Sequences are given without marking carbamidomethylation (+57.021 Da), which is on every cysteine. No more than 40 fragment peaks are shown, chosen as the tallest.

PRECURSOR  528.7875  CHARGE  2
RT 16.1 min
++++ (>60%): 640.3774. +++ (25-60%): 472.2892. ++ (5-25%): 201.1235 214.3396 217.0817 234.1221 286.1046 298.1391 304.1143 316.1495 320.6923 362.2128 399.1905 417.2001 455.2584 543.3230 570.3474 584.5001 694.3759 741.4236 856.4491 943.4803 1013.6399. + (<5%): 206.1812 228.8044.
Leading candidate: LSDTPAPK[Lactyl]R [90%]
Mass error: -0.6 ppm; Bond coverage: 6 of 8; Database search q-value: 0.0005; Precursor neutral mass: 1055.560 Da; Order not shown by the fragments: P7-R9
What each peak is: 201.12 [b2], 217.08 [int. DT], 286.10 [int. SDT-H2O], 298.14 [b3-H2O], 304.11 [int. SDT], 316.15 [b3], 320.69 [y5++], 362.21 [y6-H2O++], 399.19 [b4-H2O], 417.20 [b4], 455.26 [y3-NH3], 472.29 [y3], 543.32 [y4], 640.38 [y5], 741.42 [y6], 856.45 [y7], 943.48 [y8]

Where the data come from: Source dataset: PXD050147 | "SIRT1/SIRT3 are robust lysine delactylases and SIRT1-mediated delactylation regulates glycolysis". The sample under study is from Homo sapiens. Proteins were cut into peptides with trypsin. Instrument: Q Exactive HF (fragmentation by HCD).